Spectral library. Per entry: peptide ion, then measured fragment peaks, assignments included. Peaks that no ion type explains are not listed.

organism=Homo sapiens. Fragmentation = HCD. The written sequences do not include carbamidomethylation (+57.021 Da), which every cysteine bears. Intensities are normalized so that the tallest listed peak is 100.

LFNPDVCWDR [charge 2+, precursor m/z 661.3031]
112.0873 3 immonium R-NH3
120.0810 100 immonium F
133.0434 4 immonium C(cam)
158.0925 6 y1-NH3
159.0914 7 immonium W
175.1190 43 y1
185.0917 6 internal PD-CO
212.1030 7 internal NP
213.0867 15 internal PD
233.1646 75 a2
261.1594 27 b2
262.1183 12 internal FN
290.1449 6 y2
312.1536 6 internal PDV
319.1204 3 internal CW-CO
347.1172 3 internal CW
358.1747 2 b3-NH3
375.2041 3 b3
459.1983 3 y3-NH3
472.1861 4 internal PDVC
474.2050 12 y7++
476.2241 10 y3
619.2264 4 y4-NH3
636.2542 22 y4
735.3226 58 y5
773.2919 3 internal PDVCWD
833.3292 4 y6-NH3
850.3500 18 y6
930.3773 5 y7-NH3
947.4022 67 y7
1044.4250 6 y8-NH3
1061.4454 23 y8
1208.5132 3 y9
Conf.: 99%

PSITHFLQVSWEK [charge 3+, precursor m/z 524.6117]
110.0722 36 immonium H
120.0816 100 immonium F
129.1028 14 y1-H2O
130.0657 12 y2-NH3++
130.0868 31 y1-NH3
147.1129 39 y1
157.0979 16 a2
159.0925 55 immonium W
173.1287 6 internal SI-CO
185.0927 26 b2
201.1241 7 internal SI
239.1154 22 internal TH
246.1222 7 internal SW-CO
258.1458 34 y2-H2O
268.6461 55 b5++
274.1194 11 internal SW
276.1552 37 y2
285.1336 7 internal HF
342.1808 32 b6++
386.1855 8 internal THF
398.7218 13 b7++
462.2345 27 y3
462.7530 43 b8++
508.2882 25 a5
518.2727 14 b5-H2O
536.2828 69 b5
549.2672 78 y4
587.3073 52 y9++
637.8331 27 y10++
638.3328 35 y10++ isotope
648.3356 47 y5
683.3555 14 b6
737.8849 54 y12++
738.3925 60 y12++ isotope
759.3720 39 y6-NH3
776.3937 61 y6
796.4352 14 b7
889.4831 69 y7
1036.5569 50 y8
1173.6165 12 y9
Conf.: 99%

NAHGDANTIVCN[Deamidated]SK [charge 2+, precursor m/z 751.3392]
110.0714 62 immonium H
129.1021 17 y1-H2O
130.0859 5 y1-NH3
133.0426 5 immonium C(cam)
147.1129 17 y1
158.0926 12 a2
195.0880 10 internal HG
209.1038 7 internal AH
216.1337 5 y2-H2O
234.1447 46 y2
276.0641 5 internal CN[Deamidated]
305.1353 31 b3-H2O
306.1180 5 b3-NH3
310.1128 6 internal HGD
323.1456 34 b3
349.1713 16 y3
363.0956 4 internal CN[Deamidated]S
380.1653 7 b4
495.1942 10 b5
509.2021 39 y4
566.2333 8 b6
608.2703 23 y5
649.7928 8 y12-H2O++
650.2863 7 y12-NH3++
658.7983 100 y12++
680.2711 4 b7
694.3160 7 y13++
721.3537 4 y6
742.3298 8 prec-H2O++
742.8263 24 prec-NH3++
763.3054 5 b8-H2O
781.3220 9 b8
822.4015 7 y7
876.3883 8 b9-H2O
894.3994 15 b9
936.4523 7 y8
976.4423 4 b10-NH3
993.4734 15 b10
1007.4820 13 y9
1122.5079 11 y10
1179.5298 56 y11
1268.5374 8 b12
Conf.: 99%

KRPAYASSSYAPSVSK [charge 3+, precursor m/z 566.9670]
129.1026 37 y1-H2O
130.0867 8 y1-NH3
136.0760 61 immonium Y
141.1026 10 internal PA-CO
147.1133 11 y1
169.0973 22 internal PA
207.1134 9 internal AY-CO
223.1078 16 internal SY-CO
234.1453 20 y2
235.1076 11 internal AY
251.1030 8 internal SY
259.1522 12 y5++
266.1504 9 internal PSV-H2O
284.1607 7 internal PSV
332.1609 7 internal PAY
333.2143 7 y3
344.2003 8 b6++
371.1929 6 internal PSVS
378.7116 6 b7-H2O++
379.2063 7 b7-NH3++
387.7180 11 b7++
403.1976 7 internal PAYA
420.2450 7 y4
422.2274 8 b8-H2O++
431.2330 7 b8++
465.7432 12 b9-H2O++
474.7496 8 b9++
499.2903 9 y5-H2O
517.2988 100 y5
588.3362 64 y6
616.3599 17 b5
687.3949 25 b6
751.3986 44 y7
756.4182 13 b7-H2O
774.4282 11 b7
838.4294 29 y8
843.4413 11 b8-H2O
861.4570 7 b8
925.4611 18 y9
930.4767 10 b9-H2O
948.4929 8 b9
1012.4974 11 y10
Conf.: 99%

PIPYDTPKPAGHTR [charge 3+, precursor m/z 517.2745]
136.0751 13 immonium Y
175.1191 7 y1
183.1490 100 a2
211.1438 17 b2
226.1546 18 internal PK
233.1282 22 internal PY-CO
261.1235 15 internal PY
279.0971 3 internal YD
319.6724 10 y6++
376.1496 21 internal PYD
383.7174 3 y7++
432.2434 2 y8++
447.2288 3 y12+++
470.2477 4 y4
477.1965 10 internal PYDT
482.7670 9 y9++
531.2779 3 y10-H2O++
531.7686 2 y10-NH3++
540.2838 3 y10++
541.2817 6 y5
621.8143 7 y11++
638.3351 49 y6
661.3401 14 y12-H2O++
670.3404 55 y12++
766.4351 3 y7
863.4817 42 y8
964.5285 7 y9
1079.5621 6 y10
Conf.: 99%

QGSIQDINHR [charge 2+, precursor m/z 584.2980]
110.0714 4 immonium H
158.0924 4 a2
168.0770 8 b2-H2O
169.0607 3 b2-NH3
173.1290 7 internal SI-CO
175.1192 23 y1
186.0878 10 b2
201.1239 4 internal SI
229.1187 3 internal DI
244.0932 3 internal QD
255.1093 11 b3-H2O
256.0932 4 b3-NH3
273.1198 9 b3
312.1783 14 y2
368.1927 5 b4-H2O
369.1768 9 b4-NH3
382.6956 4 y6-H2O++
383.1863 10 y6-NH3++
386.2038 5 b4
391.6997 5 y6++
409.1907 3 y3-NH3
426.2211 21 y3
448.2409 3 y7++
491.7585 4 y8++
496.2503 4 b5-H2O
497.2423 4 b9++
520.2732 4 y9++
522.2763 3 y4-NH3
539.3054 34 y4
575.2924 75 prec-H2O++
575.7889 100 prec-NH3++
611.2789 7 b6-H2O
612.2662 7 b6-NH3
637.3084 5 y5-NH3
654.3327 50 y5
765.3646 15 y6-NH3
782.3907 49 y6
895.4727 12 y7
975.4700 3 b9-H2O
982.5059 15 y8
1039.5278 8 y9
Conf.: 99%